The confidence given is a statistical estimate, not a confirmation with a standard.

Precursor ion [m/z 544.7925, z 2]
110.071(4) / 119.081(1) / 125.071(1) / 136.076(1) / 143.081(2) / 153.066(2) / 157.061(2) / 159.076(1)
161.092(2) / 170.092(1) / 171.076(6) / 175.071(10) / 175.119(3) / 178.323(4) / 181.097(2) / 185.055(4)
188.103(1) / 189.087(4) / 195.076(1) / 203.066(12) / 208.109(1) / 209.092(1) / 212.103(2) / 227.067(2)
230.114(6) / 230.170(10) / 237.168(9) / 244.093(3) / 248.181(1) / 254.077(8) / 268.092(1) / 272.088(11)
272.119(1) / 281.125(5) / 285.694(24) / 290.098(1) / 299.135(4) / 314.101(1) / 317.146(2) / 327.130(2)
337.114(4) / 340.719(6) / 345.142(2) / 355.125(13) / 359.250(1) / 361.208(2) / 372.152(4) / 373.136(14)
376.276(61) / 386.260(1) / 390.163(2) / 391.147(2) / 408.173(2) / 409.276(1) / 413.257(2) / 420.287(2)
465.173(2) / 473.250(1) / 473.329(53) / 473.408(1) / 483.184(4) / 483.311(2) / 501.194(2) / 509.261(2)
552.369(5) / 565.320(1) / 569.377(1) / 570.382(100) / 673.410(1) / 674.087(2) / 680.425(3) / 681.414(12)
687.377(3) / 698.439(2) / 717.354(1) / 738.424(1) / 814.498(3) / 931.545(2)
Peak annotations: y1 +K[+229.1629] at 376.28; y2 +P at 473.33; y3 +P at 570.38; y4 +Q at 698.44; b2 +DS at 203.07; b3 +S at 290.10; b4 +T at 391.15; y1-NH3 at 359.25; y3-H2O at 552.37; y4-H2O at 680.43; y4-NH3 at 681.41; b2-H2O at 185.06; b3-H2O at 272.09; b4-H2O at 373.14; b5-H2O at 501.19; a2 at 175.07; int(ST-CO) at 161.09; int(ST-H2O) at 171.08; int(ST) at 189.09; int(TQ-H2O) at 212.10; int(TQ) at 230.11; int(STQ-H2O) at 299.14; int(STQ) at 317.15; whole tag at 230.17
Proposed sequence: DSSTQPPK[+229.1629] [confident]
Molecular formula: C43[13C]4H78N11[15N]O17 | Calculated monoisotopic mass: 1087.5712 Da | Precursor mass error: -0.7 ppm | Matched intensity: 68% | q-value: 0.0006 | Protein's organism: Homo sapiens | Observed mass: 1087.570 Da | Order not shown by the fragments: D1-S2

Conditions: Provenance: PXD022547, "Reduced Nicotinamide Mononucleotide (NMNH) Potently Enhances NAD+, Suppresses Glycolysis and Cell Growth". Biological source: Homo sapiens. Recorded for this sample: material: cultured cells. The peptides come from proteins digested with trypsin. For these measurements the instrument was Orbitrap Fusion Lumos and fragmentation was done by HCD.